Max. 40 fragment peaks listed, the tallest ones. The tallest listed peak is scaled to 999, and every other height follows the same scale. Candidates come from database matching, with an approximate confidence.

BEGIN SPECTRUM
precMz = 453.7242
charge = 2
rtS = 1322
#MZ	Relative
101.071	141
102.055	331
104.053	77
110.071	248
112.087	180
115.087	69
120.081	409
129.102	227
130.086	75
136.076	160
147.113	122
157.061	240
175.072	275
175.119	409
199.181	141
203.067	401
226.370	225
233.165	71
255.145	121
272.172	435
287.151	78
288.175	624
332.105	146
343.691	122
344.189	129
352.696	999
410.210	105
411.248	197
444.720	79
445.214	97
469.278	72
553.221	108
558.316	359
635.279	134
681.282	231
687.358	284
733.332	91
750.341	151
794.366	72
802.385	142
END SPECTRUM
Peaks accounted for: 352.696 y5^2, 288.175 y4^2, 272.172 y2, 175.119 y1, 120.081 Imm-F, 203.067 b2, 558.316 y4-NH3, 102.055 Imm-E, 687.358 y5-NH3, 175.072 a2, 411.248 y3-NH3, 112.087 Imm-R-NH3, 332.105 b3, 802.385 y6-NH3, 635.279 b5, 343.691 y5-H2O^2, 255.145 y2-NH3, 410.210 y6^2, 445.214 prec-NH3^2, 444.720 prec-H2O^2
Candidates, best first:
  SDEFRPR (near certain)
Theoretical neutral mass: 905.4355 Da
Explained intensity: 68%
Cleavages seen: 5 of 6
Protein: Insulin receptor substrate 1 (IRS1, P35568)
Taxon: Homo sapiens
Precursor neutral mass: 905.434 Da
Cleavage: one end was not made by the enzyme
Residues the ladder does not order: F4-R5

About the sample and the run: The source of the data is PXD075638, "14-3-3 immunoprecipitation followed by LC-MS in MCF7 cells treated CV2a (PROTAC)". The sample originates from Homo sapiens. Conditions of this sample: strain: MCF7; material: cells; extract: pan-14-3-3 immunoprecipitation. Cleaved with trypsin. Setup: Orbitrap Exploris 480, HCD.